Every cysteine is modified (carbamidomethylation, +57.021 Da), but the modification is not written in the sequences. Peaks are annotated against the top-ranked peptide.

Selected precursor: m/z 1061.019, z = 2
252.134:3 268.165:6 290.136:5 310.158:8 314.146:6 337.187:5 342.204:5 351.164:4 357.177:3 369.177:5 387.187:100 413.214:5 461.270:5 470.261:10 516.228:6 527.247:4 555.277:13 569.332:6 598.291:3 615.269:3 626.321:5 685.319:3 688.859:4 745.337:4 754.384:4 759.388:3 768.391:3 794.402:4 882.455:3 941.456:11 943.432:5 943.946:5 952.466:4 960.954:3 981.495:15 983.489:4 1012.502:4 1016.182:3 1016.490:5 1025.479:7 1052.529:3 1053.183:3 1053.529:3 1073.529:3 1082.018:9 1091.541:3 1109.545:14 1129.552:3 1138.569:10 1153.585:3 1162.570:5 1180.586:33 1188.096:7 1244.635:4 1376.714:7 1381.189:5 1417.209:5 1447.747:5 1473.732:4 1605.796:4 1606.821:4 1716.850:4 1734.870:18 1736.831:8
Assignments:
y3 290.136
y4 387.187
y5 516.228
y8 745.337
y10 941.456
y11 1012.502
b3 268.165
b7 981.495
b9 1109.545
b10 1180.586
b12 1376.714
b12^2 688.859
b13 1447.747
b15 1605.796
b16 1734.870
y4-18 369.177
y16-18 1736.831
b9-18 1091.541
b10-18 1162.570
b14-17^2 759.388
b15-18^2 794.402
b16-18 1716.850
p-17^2 1052.529
internal-LVE 342.204
internal-PVASAE 555.277
ID: GPLVEMK[Biotin]GAAPVASAEPAAE, probability 40% / none of these, probability 60%
Measured neutral mass: 2120.023 Da

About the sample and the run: The sample is from Myxococcus xanthus. Sample details: material: cells; treatment: biotin 100 µM and cephalexin 35 µg/ml; time: 4 h; medium: 1% CTT liquid medium; extract: streptavidin enrichment of biotinylated proteins, on-bead tryptic digest. The digesting enzyme was trypsin. How were the spectra acquired? On Orbitrap Exploris 480, using HCD.